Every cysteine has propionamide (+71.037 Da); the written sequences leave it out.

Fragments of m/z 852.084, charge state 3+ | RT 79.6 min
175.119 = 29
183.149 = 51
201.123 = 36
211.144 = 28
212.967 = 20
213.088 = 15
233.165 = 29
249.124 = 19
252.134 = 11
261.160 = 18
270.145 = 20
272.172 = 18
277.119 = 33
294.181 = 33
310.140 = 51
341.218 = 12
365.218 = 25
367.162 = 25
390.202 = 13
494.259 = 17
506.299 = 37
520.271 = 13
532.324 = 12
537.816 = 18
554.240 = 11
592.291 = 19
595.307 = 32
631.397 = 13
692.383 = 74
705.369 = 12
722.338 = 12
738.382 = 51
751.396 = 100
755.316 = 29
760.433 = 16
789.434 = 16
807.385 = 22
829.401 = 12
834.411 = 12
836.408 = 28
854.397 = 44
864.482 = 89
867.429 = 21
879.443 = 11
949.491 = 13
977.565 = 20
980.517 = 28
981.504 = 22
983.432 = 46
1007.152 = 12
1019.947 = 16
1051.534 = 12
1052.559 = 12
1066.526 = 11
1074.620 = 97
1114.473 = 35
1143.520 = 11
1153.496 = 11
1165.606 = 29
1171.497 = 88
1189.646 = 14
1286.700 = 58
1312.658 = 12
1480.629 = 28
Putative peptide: SSWWAHVEMGPPDPILGVTEAFK
Conf.: secure
Molecular formula: C119H172N28O33S
Intensity explained: 60%
Neutral mass: 2553.230 Da
Termini: one end was not made by the enzyme
Order not shown by the fragments: S1-H6, G17-V18, F22-K23
Peaks accounted for: 183.149 (internal PI-CO), 201.123 (internal VT), 211.144 (internal PI), 213.088 (internal PD), 252.134 (internal GPP), 294.181 (y2), 310.140 (internal PPD), 365.218 (y3), 367.162 (internal GPPD), 494.259 (y4), 537.816 (y10^2), 595.307 (y5), 692.383 (y13^2), 751.396 (y7), 755.316 (b6), 854.397 (b7), 864.482 (y8), 977.565 (y9), 983.432 (b8), 1074.620 (y10), 1114.473 (b9), 1153.496 (b10-H2O), 1171.497 (b10), 1189.646 (y11), 1286.700 (y12), 1480.629 (b13)

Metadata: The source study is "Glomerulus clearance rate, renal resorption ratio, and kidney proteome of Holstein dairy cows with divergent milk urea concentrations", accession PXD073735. Organism(s): Bos taurus. Sample details: strain: German Holstein; material: kidney cortex and medulla; medium: total mixed ration, 15% crude protein. Enzyme: trypsin. The peptides were measured on Q Exactive HF.